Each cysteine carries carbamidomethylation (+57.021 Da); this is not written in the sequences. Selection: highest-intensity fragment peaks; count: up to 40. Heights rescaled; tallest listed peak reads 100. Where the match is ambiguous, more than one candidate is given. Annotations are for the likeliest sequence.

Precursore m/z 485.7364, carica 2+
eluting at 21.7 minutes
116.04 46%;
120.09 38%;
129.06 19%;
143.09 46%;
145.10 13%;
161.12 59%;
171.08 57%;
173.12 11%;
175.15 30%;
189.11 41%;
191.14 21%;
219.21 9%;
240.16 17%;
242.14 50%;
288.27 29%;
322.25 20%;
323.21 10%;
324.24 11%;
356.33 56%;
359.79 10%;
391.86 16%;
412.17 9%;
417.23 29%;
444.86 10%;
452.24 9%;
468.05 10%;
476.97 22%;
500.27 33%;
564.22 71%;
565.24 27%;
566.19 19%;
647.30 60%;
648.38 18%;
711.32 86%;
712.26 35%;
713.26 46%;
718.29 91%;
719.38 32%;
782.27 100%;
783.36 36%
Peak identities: 120.09: Imm-F, 129.06: y1-18, 161.12: a2, 171.08: b2-18, 189.11: b2, 242.14: y2-18, 391.86: y6^2, 476.97: precursor-18^2, 564.22: b5, 565.24: b5 iso1, 711.32: b6, 712.26: b6 iso1, 782.27: y6, 783.36: y6 iso1
Top candidate: STCNTFLK
Conf.: moderate
Neutral mass: 969.458 Da

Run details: Organisms in this study: Homo sapiens and Human coronavirus OC43. Recorded for this sample: strain: HEK293; material: cells. Protein digestion was performed with trypsin. Tandem mass spectra were obtained on Orbitrap Fusion Lumos by means of HCD fragmentation. Fragments were measured at unit resolution, so match them within 0.5 m/z.